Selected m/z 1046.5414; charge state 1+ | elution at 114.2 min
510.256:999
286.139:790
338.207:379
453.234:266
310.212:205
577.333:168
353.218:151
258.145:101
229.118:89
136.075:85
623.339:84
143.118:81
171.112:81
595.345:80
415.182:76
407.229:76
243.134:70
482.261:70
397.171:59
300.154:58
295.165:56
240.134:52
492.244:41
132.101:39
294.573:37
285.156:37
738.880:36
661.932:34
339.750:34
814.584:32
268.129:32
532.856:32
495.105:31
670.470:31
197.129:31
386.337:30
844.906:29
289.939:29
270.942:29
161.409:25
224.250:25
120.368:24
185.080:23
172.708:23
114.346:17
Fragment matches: 132.101 -> y1 | 136.075 -> Imm-Y | 143.118 -> internal-GL-CO | 171.112 -> internal-GL | 197.129 -> a2 | 229.118 -> internal-ID | 243.134 -> internal-LE | 286.139 -> internal-IDG | 295.165 -> y2 | 300.154 -> internal-GLE | 310.212 -> a3 | 338.207 -> b3 | 415.182 -> internal-DGLE | 453.234 -> b4 | 482.261 -> a5 | 492.244 -> b5-H2O | 510.256 -> b5 | 595.345 -> a6 | 623.339 -> b6
Leading candidate: (pyro)-QLIDGLEYL
Probability correct: 0.99
PTMs: cyclisation to pyroglutamate on the N-terminus | Monoisotopic mass: 1045.5332 Da | Explained intensity: 75% | From protein: Serine/threonine-protein kinase STK11 (STK11, Q15831) | Location: 159-167 | Species: Homo sapiens | Observed mass: 1045.534 Da

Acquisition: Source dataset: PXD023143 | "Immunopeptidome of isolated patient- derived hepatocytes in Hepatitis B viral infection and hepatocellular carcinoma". The sample comes from Homo sapiens. Conditions of this sample: extract: HLA-I bound peptides (immunoprecipitation). No protease step here; the peptides were measured undigested. Instrument: Orbitrap Fusion Lumos (fragmentation by HCD).